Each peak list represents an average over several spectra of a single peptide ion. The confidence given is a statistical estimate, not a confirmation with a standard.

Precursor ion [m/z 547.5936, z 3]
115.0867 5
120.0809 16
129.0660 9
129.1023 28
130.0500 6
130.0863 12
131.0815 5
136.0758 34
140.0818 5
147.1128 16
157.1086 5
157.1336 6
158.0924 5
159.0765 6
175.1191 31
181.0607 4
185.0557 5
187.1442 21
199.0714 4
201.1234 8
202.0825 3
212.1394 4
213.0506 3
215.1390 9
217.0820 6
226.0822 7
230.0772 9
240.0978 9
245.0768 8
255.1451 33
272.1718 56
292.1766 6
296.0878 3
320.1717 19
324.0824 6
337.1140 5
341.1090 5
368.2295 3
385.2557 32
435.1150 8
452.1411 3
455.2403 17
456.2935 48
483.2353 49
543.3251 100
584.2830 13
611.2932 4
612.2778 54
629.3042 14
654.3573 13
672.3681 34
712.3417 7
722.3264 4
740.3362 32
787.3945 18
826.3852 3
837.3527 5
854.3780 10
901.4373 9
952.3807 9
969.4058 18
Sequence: RYYEQNDESALPR
Probability correct: 99%
PTMs: none
Elemental formula: C70H105N21O25
Monoisotopic mass: 1639.7590 Da
From protein: Dihydroxy-acid dehydratase (ilvD, P05791)
Fragment ions: int(SA-28) at 131.0815; imm. Y at 136.0758; y1-18 at 157.1086; y1-17 at 158.0924; int(SA) at 159.0765; y1 at 175.1191; int(ES-18) at 199.0714; int(ND-28) at 202.0825; int(ES) at 217.0820; int(ND) at 230.0772; int(DE) at 245.0768; y2-17 at 255.1451; y2 at 272.1718; a2 at 292.1766; b2 at 320.1717; y3-17 at 368.2295; y3 at 385.2557; a3 at 455.2403; y4 at 456.2935; b3 at 483.2353; y5 at 543.3251; a4 at 584.2830; b4 at 612.2778; y6-18 at 654.3573; y6 at 672.3681; a5 at 712.3417; b5-18 at 722.3264; b5 at 740.3362; y7 at 787.3945; a6 at 826.3852; b6-17 at 837.3527; b6 at 854.3780; y8 at 901.4373; b7-17 at 952.3807; b7 at 969.4058

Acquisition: The sample was sourced from Escherichia coli. Fragment ions were generated by HCD.